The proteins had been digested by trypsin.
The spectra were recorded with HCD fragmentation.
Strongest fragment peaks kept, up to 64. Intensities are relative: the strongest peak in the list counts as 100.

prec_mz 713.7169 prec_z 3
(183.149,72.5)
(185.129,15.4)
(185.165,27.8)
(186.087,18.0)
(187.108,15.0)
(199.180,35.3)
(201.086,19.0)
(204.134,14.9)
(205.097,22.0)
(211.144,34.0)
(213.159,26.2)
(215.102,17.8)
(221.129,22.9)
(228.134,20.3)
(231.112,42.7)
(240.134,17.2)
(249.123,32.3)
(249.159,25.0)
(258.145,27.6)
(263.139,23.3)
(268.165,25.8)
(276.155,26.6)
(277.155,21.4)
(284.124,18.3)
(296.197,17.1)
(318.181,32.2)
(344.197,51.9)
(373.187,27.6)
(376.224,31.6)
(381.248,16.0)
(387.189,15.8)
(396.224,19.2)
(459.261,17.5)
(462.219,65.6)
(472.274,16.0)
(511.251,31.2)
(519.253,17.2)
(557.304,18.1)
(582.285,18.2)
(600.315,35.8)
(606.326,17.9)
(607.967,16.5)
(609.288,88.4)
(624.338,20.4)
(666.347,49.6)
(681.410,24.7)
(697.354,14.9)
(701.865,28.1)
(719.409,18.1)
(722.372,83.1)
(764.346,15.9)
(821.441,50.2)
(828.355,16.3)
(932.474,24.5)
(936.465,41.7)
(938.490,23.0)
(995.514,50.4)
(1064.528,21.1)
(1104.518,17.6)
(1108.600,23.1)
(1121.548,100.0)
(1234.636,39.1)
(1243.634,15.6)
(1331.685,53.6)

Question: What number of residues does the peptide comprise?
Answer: 19 residues long.

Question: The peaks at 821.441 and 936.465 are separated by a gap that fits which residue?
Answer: Spacing 115.024 -> aspartate (D), residue mass 115.027.

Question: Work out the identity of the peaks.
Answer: 276.155 -> y2, 462.219 -> y4, 609.288 -> y5, 722.372 -> y6, 821.441 -> y7, 936.465 -> y8, 1064.528 -> y9, 1121.548 -> y10, 1234.636 -> y11, 1331.685 -> y12, 666.347 -> y12^2, 701.865 -> y13^2, 249.123 -> b2, 624.338 -> b5, 258.145 -> y2-H2O, 387.189 -> y3-H2O, 1104.518 -> y10-NH3, 231.112 -> b2-H2O, 344.197 -> b3-H2O, 606.326 -> b5-H2O, 719.409 -> b6-H2O, 221.129 -> a2, 183.149 -> int. PL-CO, 185.129 -> int. IA, 185.165 -> int. IV-CO, 186.087 -> int. GQ, 187.108 -> int. DV-CO, 205.097 -> int. FG, 211.144 -> int. PL, 213.159 -> int. IV, 215.102 -> int. DV, 249.159 -> int. YI-CO, 263.139 -> int. VY, 268.165 -> int. PLG, 277.155 -> int. YI, 318.181 -> int. LFG, 376.224 -> int. IVY, 396.224 -> int. PLGQ, 511.251 -> int. PLGQD

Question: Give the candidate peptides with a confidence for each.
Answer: FTIVYIAPLGQDVLFGEEK
Posterior probability: 0.99

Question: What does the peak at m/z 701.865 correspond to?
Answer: The annotation at m/z 701.865 is y13^2, which stands for the last 13 residues (APLGQDVLFGEEK), charge 2+.

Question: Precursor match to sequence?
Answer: Against the calculated m/z of 713.7173, the error is -0.5 ppm.

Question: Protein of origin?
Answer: Valine--tRNA ligase (valS, Q8KC74), residues 561 to 579.